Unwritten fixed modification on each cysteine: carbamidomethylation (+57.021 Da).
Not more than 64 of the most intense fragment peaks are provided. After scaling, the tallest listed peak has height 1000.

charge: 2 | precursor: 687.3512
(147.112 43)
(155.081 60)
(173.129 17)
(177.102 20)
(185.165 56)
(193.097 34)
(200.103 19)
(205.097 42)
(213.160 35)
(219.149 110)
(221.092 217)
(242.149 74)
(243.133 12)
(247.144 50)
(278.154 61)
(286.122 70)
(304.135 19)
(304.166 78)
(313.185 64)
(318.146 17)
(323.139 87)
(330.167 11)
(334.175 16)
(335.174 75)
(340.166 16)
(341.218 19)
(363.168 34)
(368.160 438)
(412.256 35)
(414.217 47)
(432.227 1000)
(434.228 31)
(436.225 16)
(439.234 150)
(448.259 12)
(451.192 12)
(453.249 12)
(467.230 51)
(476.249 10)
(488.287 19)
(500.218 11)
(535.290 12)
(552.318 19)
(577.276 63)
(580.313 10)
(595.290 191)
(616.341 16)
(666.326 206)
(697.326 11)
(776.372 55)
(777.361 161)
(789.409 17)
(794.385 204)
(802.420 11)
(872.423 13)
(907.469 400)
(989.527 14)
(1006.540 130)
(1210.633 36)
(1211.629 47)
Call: YGFVIQAYPGMK
Confidence: high, 99%
Modified residues: none | Mass error: +2.1 ppm | Share of listed intensity explained: 90% | Cleavages seen: 11 of 11 | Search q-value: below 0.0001 | From protein: Prepilin-type N-terminal cleavage/methylation domain-containing protein (B9G79_05665, A0A1Z3N6Q9) | Location: 110-121 | Protein's organism: Bdellovibrio bacteriovorus | Neutral mass: 1372.688 Da
Peak identities: 147.112 y1+, 155.081 int PG, 177.102 int GF-CO, 185.165 int VI-CO, 193.097 a2+, 200.103 int QA, 205.097 int GF, 213.160 int VI, 219.149 int FV-CO, 221.092 b2+, 242.149 int IQ, 247.144 int FV, 278.154 y2+, 286.122 int PGM, 304.166 int GFV, 313.185 int IQA, 318.146 y3-NH3+, 335.174 y3+, 340.166 a3+, 341.218 int VIQ, 363.168 int QAY, 368.160 b3+, 412.256 int VIQA, 414.217 y4-H2O+, 432.227 y4+, 439.234 a4+, 467.230 b4+, 476.249 int IQAY, 488.287 int FVIQ, 552.318 a5+, 580.313 b5+, 595.290 y5+, 666.326 y6+, 777.361 y7-NH3+, 794.385 y7+, 907.469 y8+, 1006.540 y9+, 1210.633 y11+, 1211.629 y11+ 13C

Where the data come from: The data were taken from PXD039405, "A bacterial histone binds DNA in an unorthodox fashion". Experimental condition: organism: Bdellovibrio bacteriovorus; material: cells; extract: whole cell extract; method: Q Exactive, HCD, 120 min gradient. Digestion of the proteins employed trypsin. Tandem mass spectra were obtained by HCD.